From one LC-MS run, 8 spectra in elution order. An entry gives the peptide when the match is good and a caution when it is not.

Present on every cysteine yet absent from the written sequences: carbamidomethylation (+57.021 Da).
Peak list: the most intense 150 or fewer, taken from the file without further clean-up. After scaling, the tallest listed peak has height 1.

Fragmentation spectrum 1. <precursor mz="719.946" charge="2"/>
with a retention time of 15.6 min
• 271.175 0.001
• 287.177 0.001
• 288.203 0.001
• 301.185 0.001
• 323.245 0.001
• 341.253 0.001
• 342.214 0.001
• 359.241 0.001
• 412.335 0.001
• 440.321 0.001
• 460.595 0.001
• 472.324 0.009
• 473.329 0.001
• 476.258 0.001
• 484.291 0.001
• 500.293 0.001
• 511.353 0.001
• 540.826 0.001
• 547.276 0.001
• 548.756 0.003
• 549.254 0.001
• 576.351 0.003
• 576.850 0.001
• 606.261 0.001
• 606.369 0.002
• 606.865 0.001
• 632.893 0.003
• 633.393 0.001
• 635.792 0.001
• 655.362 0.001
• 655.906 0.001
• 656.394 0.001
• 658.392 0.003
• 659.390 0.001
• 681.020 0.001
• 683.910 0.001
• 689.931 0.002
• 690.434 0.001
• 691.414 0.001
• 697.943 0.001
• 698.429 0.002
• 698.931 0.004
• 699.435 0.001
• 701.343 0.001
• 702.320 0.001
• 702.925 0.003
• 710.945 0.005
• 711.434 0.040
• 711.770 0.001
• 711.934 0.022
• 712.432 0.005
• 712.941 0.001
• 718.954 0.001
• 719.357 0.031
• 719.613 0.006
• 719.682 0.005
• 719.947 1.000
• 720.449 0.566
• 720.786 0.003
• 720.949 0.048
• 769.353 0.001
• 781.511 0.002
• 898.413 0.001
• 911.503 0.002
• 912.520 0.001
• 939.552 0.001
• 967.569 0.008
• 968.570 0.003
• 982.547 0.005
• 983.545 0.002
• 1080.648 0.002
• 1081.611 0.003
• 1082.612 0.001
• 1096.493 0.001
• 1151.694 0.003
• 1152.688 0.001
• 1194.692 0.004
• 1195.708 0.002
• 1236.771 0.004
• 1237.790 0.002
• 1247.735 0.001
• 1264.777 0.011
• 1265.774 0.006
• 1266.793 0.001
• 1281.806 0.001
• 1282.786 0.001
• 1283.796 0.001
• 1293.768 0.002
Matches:
1) KVLVANRGEIAIR (99%)
Elemental formula: C63H115N21O17
Identified fragments: 271.18 [y2-NH3], 288.20 [y2], 323.25 [b3-H2O], 341.25 [b3], 342.21 [y3-NH3], 359.24 [y3], 440.32 [b4], 472.32 [y4], 473.33 [y4 iso1], 484.29 [b9²⁺], 500.29 [y9²⁺], 511.35 [b5], 540.83 [b10²⁺], 576.35 [b11²⁺], 576.85 [b11²⁺ iso1], 606.37 [y11²⁺], 606.87 [y11²⁺ iso1], 632.89 [b12²⁺], 633.39 [b12²⁺ iso1], 655.91 [y12²⁺], 658.39 [y6], 659.39 [y6 iso1], 710.95 [prec-H2O²⁺], 711.43 [prec-NH3²⁺], 711.93 [prec-NH3²⁺ iso1], 712.43 [prec-NH3²⁺ iso2], 719.95 [prec²⁺], 720.45 [prec²⁺ iso1], 720.95 [prec²⁺ iso2], 781.51 [b7], 911.50 [y8-NH3], 967.57 [b9], 968.57 [b9 iso1], 982.55 [y9-NH3], 983.55 [y9-NH3 iso1], 1080.65 [b10], 1081.61 [y10-NH3], 1082.61 [y10-NH3 iso1], 1151.69 [b11], 1152.69 [b11 iso1], 1194.69 [y11-NH3], 1247.74 [b12-NH3], 1264.78 [b12], 1265.77 [b12 iso1], 1293.77 [y12-NH3]

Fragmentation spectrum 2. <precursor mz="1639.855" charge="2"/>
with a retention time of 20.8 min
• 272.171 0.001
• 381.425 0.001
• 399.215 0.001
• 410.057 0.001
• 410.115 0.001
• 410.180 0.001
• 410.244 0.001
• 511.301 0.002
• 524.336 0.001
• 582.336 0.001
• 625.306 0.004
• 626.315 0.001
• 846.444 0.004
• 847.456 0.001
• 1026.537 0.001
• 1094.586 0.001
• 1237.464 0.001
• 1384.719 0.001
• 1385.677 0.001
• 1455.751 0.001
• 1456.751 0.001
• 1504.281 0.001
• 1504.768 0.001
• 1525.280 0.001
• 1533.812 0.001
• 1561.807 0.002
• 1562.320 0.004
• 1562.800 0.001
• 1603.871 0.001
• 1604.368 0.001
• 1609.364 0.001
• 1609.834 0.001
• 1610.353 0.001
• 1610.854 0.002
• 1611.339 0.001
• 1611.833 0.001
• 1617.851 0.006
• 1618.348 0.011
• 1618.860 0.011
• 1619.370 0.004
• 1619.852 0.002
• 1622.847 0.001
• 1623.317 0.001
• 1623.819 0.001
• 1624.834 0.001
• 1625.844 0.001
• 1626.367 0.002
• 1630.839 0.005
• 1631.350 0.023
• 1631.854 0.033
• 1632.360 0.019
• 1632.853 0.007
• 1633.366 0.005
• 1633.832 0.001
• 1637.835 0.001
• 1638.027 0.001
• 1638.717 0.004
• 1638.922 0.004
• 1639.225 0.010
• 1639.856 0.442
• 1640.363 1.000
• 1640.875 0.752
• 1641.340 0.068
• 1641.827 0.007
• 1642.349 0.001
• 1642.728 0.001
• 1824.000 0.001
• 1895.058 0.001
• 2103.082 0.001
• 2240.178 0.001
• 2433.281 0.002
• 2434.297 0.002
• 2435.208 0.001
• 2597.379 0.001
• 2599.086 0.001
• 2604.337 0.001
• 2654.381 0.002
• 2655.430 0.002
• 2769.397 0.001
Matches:
1) RGQGPETTIVHHAAPAPVAASVGVEYTAPAAPR (90%)
Elemental formula: C144H228N44O44
Source protein: Biotin carboxyl carrier protein of acetyl-CoA carboxylase (accB, Q1D0B8)
Identified fragments: 272.17 [y2], 399.22 [b4], 511.30 [y5], 582.34 [y6], 625.31 [b6], 846.44 [y8], 1094.59 [b23-NH3²⁺], 1384.72 [b13], 1455.75 [b14], 1456.75 [b14 iso1], 1504.28 [b31²⁺], 1561.81 [y32²⁺], 1562.32 [y32²⁺ iso1], 1630.84 [prec-H2O²⁺], 1631.35 [prec-NH3²⁺], 1631.85 [prec-NH3²⁺ iso1], 1632.36 [prec-NH3²⁺ iso2], 1632.85 [prec-NH3²⁺ iso3], 1637.84 [y17-H2O], 1639.86 [prec²⁺], 1640.36 [prec²⁺ iso1], 1640.88 [prec²⁺ iso2], 1824.00 [y19], 2103.08 [y22], 2240.18 [y23], 2433.28 [b25], 2434.30 [b25 iso1], 2654.38 [y27]

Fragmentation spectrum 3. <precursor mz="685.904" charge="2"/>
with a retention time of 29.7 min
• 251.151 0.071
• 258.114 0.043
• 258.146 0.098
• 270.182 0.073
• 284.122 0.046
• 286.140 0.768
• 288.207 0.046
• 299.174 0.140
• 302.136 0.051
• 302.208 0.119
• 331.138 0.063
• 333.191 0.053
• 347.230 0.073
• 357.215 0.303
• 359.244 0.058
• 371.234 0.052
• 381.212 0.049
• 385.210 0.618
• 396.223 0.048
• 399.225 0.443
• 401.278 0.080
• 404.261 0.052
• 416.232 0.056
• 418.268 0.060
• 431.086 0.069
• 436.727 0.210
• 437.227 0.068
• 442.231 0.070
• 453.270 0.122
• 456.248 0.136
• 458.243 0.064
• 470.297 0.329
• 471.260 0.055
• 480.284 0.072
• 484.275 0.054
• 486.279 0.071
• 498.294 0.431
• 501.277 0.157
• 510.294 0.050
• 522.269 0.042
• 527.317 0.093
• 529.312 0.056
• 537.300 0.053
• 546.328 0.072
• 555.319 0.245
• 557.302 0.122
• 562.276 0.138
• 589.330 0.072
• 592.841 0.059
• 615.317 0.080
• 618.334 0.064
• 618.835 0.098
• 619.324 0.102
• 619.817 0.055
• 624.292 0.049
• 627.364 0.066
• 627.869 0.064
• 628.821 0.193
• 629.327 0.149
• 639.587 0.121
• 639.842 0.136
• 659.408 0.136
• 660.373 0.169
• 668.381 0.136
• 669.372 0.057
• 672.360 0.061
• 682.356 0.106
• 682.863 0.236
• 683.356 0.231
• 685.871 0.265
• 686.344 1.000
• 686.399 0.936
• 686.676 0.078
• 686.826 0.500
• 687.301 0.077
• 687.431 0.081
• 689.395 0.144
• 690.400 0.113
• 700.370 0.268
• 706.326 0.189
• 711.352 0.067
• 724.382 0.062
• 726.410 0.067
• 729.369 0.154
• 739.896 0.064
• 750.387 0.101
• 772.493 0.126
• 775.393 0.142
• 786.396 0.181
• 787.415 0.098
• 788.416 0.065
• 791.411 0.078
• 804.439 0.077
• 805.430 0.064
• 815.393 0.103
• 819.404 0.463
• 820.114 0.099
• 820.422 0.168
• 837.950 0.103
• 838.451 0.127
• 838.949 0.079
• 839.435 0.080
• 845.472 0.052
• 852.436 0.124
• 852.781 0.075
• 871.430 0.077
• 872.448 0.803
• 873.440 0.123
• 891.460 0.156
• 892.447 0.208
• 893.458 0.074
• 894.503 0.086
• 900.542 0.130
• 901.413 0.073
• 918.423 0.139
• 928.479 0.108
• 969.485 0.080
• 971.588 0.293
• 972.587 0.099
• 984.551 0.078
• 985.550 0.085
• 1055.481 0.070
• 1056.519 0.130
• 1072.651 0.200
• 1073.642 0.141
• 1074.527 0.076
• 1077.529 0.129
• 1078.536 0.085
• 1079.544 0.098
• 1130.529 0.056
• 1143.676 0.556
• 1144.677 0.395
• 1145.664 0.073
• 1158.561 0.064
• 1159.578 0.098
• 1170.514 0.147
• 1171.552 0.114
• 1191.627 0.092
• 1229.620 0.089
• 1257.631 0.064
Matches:
1) VQATAQLLQALSK (90%)
Elemental formula: C60H107N17O19
Source protein: Uncharacterized protein (MXAN_1996, Q1DAU2)
Identified fragments: 299.17 [b3], 347.23 [y3], 418.27 [y4], 471.26 [b5], 546.33 [y5], 627.36 [y12-H2O²⁺], 627.87 [y12-H2O²⁺ iso1], 659.41 [y6], 772.49 [y7], 900.54 [y8], 971.59 [y9], 972.59 [y9 iso1], 1072.65 [y10], 1143.68 [y11], 1144.68 [y11 iso1]

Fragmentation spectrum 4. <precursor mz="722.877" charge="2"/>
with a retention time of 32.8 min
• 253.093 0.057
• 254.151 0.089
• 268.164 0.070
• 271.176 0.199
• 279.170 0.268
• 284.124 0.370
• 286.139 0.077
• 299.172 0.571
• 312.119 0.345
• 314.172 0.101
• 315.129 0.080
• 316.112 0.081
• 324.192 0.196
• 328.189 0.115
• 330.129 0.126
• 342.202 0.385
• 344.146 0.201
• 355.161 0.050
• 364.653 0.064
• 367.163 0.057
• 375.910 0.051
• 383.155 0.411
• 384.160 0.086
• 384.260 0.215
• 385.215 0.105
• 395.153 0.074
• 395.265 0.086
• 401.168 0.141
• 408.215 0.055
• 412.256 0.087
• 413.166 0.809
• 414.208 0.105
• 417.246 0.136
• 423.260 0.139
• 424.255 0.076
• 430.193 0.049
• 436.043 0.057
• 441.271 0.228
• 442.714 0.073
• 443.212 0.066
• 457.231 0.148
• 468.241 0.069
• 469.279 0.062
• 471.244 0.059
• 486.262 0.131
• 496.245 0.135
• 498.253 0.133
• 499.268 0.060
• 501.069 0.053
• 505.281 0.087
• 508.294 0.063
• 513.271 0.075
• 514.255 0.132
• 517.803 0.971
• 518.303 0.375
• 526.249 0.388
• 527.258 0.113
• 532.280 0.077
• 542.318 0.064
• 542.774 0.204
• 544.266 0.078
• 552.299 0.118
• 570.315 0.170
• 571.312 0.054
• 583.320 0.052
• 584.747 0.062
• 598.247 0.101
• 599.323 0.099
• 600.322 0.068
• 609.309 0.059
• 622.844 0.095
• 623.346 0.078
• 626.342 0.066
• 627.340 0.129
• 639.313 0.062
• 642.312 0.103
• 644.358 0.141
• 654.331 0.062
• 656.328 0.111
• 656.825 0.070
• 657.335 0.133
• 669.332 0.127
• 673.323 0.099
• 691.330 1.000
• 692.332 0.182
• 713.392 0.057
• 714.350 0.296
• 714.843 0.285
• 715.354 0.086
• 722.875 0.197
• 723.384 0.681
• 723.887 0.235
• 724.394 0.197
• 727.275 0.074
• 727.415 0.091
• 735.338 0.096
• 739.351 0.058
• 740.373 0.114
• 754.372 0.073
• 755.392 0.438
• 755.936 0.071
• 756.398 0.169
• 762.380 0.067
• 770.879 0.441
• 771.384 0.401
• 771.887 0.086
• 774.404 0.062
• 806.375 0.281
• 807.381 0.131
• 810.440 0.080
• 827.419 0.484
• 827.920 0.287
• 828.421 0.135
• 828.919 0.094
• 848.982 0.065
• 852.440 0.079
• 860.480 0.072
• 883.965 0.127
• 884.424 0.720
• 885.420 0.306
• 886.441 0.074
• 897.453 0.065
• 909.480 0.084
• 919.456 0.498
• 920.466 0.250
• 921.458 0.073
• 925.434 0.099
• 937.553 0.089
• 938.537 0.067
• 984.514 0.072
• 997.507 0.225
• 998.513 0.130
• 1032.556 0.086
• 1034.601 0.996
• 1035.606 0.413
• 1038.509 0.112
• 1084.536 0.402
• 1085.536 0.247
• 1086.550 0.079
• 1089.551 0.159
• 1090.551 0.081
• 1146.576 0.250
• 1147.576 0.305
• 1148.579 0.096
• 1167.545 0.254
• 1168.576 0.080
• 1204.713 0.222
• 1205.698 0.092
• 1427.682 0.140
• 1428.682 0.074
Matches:
1) GAGLGGILADDMGLGK (90%)
Elemental formula: C61H105N17O21S
Source protein: SNF2/helicase domain protein (MXAN_2859, Q1D8F3)
Identified fragments: 271.18 [a4], 299.17 [b4], 505.28 [y5], 508.29 [b7-H2O], 714.35 [prec-NH3²⁺], 722.88 [prec²⁺], 735.34 [y7], 806.38 [y8], 807.38 [y8 iso1], 919.46 [y9], 920.47 [y9 iso1], 1032.56 [y10], 1089.55 [y11], 1090.55 [y11 iso1], 1146.58 [y12], 1147.58 [y12 iso1], 1148.58 [y12 iso2]
Further peaks fit a co-eluting peptide: LQGLPPLQLPVDR, charge 2, m/z 723.43; its peaks: 412.26 [b4], 727.42 [y6], 937.55 [y8], 1034.60 [y9], 1204.71 [y11]

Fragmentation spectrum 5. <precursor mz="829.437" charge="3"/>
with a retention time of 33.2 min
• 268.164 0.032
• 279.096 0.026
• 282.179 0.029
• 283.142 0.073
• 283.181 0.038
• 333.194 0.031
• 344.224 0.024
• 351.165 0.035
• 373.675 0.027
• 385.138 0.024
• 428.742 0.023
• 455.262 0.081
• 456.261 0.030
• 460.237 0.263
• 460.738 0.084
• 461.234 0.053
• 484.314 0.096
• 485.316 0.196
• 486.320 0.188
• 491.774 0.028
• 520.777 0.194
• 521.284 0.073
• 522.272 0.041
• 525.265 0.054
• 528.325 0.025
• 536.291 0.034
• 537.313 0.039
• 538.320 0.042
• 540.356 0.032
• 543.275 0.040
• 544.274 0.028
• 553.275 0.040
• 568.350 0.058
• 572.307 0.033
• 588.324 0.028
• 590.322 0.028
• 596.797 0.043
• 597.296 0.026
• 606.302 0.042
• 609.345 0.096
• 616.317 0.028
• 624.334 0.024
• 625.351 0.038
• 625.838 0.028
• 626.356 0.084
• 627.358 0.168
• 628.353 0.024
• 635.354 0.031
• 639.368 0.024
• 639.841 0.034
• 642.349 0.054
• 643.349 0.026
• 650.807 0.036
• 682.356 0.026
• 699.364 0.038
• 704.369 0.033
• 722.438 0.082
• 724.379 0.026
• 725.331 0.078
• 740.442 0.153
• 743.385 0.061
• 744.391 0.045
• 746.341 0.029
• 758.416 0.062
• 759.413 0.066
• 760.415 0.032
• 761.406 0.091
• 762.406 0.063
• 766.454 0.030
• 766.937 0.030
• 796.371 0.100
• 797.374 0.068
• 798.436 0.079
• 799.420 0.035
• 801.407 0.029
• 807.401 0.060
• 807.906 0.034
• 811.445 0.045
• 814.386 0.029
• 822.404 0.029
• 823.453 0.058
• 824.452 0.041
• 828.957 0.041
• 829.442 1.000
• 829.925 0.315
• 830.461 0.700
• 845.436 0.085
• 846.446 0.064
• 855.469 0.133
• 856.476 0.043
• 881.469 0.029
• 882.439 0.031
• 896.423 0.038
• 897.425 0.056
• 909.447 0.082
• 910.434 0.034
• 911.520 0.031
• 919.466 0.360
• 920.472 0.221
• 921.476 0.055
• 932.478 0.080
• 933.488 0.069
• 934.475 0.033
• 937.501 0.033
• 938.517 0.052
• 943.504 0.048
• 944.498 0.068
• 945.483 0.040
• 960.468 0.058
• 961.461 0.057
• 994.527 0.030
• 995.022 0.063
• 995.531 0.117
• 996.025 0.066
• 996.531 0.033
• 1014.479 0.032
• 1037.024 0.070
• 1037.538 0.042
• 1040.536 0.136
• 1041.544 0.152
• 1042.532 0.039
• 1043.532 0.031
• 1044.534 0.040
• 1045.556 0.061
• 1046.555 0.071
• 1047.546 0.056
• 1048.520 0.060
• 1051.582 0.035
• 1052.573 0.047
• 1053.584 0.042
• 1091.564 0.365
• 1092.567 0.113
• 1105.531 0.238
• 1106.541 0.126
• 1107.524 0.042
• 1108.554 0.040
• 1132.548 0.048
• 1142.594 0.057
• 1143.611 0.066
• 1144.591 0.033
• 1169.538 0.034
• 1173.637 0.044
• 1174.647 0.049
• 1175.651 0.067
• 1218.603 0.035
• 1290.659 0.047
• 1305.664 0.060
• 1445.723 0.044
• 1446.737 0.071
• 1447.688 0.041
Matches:
1) VSVGEAVGVIAAQSIGEPGTQLTM(ox)R (90%)
Elemental formula: C105H180N30O37S
Source protein: DNA-directed RNA polymerase subunit beta' (rpoC, Q1D7U2)
Identified fragments: 268.16 [b3-H2O], 460.24 [y8²⁺], 460.74 [y8²⁺ iso1], 525.27 [b6-H2O], 536.29 [y4], 543.28 [b6], 544.27 [b6 iso1], 553.28 [y10²⁺], 624.33 [b7-H2O], 642.35 [b7], 643.35 [b7 iso1], 699.36 [b8], 758.42 [y7-CH4SO], 798.44 [b9], 822.40 [y7], 855.47 [y8-CH4SO], 856.48 [y8-CH4SO iso1], 911.52 [b10], 919.47 [y8], 920.47 [y8 iso1], 921.48 [y8 iso2], 1048.52 [y9], 1105.53 [y10], 1106.54 [y10 iso1], 1218.60 [y11], 1305.66 [y12]

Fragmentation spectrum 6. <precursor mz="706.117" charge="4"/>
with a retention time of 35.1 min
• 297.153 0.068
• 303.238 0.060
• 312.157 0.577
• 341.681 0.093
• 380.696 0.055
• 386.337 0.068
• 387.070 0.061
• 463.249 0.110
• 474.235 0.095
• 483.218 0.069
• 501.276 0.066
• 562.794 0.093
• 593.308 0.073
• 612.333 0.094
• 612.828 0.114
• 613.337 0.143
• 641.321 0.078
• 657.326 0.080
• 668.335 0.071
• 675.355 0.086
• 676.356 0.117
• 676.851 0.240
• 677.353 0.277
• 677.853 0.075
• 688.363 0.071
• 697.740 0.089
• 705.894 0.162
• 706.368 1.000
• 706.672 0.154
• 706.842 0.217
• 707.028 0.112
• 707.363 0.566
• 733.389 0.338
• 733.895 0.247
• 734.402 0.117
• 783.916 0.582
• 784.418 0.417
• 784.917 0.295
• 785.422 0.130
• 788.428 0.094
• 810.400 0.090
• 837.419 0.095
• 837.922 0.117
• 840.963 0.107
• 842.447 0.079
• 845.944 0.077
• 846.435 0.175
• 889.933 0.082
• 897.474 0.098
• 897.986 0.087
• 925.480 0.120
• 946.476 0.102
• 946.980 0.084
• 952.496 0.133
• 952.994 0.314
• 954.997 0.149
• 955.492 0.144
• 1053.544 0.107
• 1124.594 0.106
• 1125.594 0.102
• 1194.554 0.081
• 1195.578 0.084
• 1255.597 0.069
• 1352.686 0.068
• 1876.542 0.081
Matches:
1) VTNANLSAAADNLTLEVAQHLGENTVR (99%)
Elemental formula: C118H197N37O43
Source protein: ATP synthase subunit beta (atpD, Q1CX36)
Identified fragments: 297.15 [b3-H2O], 463.25 [y8²⁺], 483.22 [b5-NH3], 562.79 [y10²⁺], 612.33 [y11²⁺], 613.34 [b6], 657.33 [y6-H2O], 668.34 [y12-NH3²⁺], 675.36 [y6], 676.85 [y12²⁺], 677.35 [y12²⁺ iso1], 677.85 [y12²⁺ iso2], 733.39 [y13²⁺], 733.90 [y13²⁺ iso1], 734.40 [y13²⁺ iso2], 783.92 [y14²⁺], 784.42 [y14²⁺ iso1], 784.92 [y14²⁺ iso2], 785.42 [y14²⁺ iso3], 788.43 [y7], 842.45 [b9], 897.47 [y16²⁺], 925.48 [y8], 946.48 [y17-NH3²⁺], 946.98 [y17-NH3²⁺ iso1], 955.00 [y17²⁺], 955.49 [y17²⁺ iso1], 1053.54 [y9], 1124.59 [y10], 1125.59 [y10 iso1], 1352.69 [y12]

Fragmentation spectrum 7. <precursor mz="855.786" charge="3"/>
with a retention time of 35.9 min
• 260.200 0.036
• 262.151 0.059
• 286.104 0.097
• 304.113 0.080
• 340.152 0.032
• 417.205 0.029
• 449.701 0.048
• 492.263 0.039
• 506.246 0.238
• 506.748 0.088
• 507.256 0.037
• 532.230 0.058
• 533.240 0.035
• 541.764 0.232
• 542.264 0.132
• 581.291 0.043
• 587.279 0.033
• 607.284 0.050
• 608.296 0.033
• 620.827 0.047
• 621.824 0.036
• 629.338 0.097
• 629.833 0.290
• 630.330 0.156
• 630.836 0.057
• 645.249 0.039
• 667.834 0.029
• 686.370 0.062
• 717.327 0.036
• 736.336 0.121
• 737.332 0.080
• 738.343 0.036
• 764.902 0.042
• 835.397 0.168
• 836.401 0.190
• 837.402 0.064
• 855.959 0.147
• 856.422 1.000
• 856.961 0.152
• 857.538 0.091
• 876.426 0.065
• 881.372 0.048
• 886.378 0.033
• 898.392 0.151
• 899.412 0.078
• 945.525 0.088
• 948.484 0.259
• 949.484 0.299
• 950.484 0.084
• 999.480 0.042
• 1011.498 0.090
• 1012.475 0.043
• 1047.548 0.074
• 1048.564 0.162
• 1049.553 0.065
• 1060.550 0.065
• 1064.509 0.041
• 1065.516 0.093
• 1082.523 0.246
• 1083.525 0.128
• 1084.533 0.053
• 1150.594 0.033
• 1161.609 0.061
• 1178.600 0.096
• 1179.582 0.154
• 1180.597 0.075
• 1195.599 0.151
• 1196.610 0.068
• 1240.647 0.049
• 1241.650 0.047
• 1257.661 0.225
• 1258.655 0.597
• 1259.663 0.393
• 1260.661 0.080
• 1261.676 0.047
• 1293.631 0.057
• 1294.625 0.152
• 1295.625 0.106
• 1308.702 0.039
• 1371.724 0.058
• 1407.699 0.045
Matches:
1) AGGNQNADGILAIIPTNGSAEEVIIK (90%)
Elemental formula: C110H185N31O39
Source protein: Conserved domain protein (MXAN_5024, Q1D2E4)
Identified fragments: 260.20 [y2], 620.83 [y12-NH3²⁺], 629.34 [y12²⁺], 881.37 [b10-NH3], 898.39 [b10], 945.53 [y9], 1011.50 [b11], 1064.51 [b12-H2O], 1065.52 [b12-NH3], 1082.52 [b12], 1083.53 [b12 iso1], 1084.53 [b12 iso2], 1178.60 [b13-NH3], 1195.60 [b13], 1196.61 [b13 iso1], 1240.65 [y12-NH3], 1241.65 [y12-NH3 iso1], 1257.66 [y12], 1308.70 [b14]

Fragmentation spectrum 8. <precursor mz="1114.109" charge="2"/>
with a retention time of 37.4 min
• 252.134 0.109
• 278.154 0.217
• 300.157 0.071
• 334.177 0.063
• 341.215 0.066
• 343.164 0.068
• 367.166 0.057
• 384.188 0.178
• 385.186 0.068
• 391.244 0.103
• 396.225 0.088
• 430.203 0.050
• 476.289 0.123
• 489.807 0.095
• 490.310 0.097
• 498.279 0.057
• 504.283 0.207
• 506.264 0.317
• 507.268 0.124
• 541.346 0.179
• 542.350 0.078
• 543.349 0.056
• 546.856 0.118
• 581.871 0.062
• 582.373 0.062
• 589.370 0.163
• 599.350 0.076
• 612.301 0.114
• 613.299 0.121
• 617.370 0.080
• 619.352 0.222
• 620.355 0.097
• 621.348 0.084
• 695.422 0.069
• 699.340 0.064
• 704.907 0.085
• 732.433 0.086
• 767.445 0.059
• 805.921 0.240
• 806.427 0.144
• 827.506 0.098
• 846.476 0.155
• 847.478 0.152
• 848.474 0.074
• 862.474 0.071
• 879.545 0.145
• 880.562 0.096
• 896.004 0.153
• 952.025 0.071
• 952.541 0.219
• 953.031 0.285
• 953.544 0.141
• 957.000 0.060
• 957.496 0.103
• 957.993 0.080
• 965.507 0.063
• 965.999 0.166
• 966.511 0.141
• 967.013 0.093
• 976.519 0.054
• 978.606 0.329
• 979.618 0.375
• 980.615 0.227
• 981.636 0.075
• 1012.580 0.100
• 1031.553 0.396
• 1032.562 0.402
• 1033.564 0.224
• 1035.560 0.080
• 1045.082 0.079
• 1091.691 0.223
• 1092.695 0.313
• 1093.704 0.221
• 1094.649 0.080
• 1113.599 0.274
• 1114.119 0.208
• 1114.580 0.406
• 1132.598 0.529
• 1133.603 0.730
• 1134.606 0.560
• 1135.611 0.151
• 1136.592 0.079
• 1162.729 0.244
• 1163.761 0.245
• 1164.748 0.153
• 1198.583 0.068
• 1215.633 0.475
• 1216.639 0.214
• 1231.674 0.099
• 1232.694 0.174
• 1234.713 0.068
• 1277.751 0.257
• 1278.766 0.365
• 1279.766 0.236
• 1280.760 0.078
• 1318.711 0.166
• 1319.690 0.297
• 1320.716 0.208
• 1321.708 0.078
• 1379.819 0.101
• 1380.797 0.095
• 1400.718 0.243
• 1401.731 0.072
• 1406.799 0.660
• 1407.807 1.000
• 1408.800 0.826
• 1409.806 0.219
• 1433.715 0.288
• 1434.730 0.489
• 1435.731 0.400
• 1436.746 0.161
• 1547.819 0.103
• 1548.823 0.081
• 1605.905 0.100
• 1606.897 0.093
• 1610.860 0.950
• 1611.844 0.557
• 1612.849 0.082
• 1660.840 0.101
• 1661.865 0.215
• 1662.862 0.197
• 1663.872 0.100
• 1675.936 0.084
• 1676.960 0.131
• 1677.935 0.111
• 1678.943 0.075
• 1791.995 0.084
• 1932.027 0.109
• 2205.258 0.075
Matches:
1) LGLGYLPLGQPLSTLSGGEAQR (60%)
Identified fragments: 341.22 [b4], 476.29 [a5], 504.28 [b5], 589.37 [a6], 599.35 [b6-H2O], 617.37 [b6], 805.92 [y16²⁺], 806.43 [y16²⁺ iso1], 827.51 [b8], 862.47 [y17²⁺], 1012.58 [b10], 1215.63 [y12], 1216.64 [y12 iso1], 1400.72 [y14], 1401.73 [y14 iso1], 1610.86 [y16]
Further peaks fit a co-eluting peptide: ALVTRPQLVLADEPTANLDSVTGQNIIDLMK, charge 3, m/z 1112.60; its peaks: 278.15 [y2], 506.26 [y4], 541.35 [b5], 619.35 [y5], 732.43 [y6], 846.48 [y7], 879.55 [b8], 978.61 [b9], 1031.55 [y9], 1091.69 [b10], 1162.73 [b11], 1231.67 [y11], 1318.71 [y12], 1406.80 [b13], 1675.94 [b16]

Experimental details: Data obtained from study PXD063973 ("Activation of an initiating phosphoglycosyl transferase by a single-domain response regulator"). The analysed material came from Myxococcus xanthus DK 1622. Sample conditions: strain: DK1622 background; material: cells. The digesting enzyme was trypsin. Recorded with HCD fragmentation (instrument: Orbitrap Exploris 480).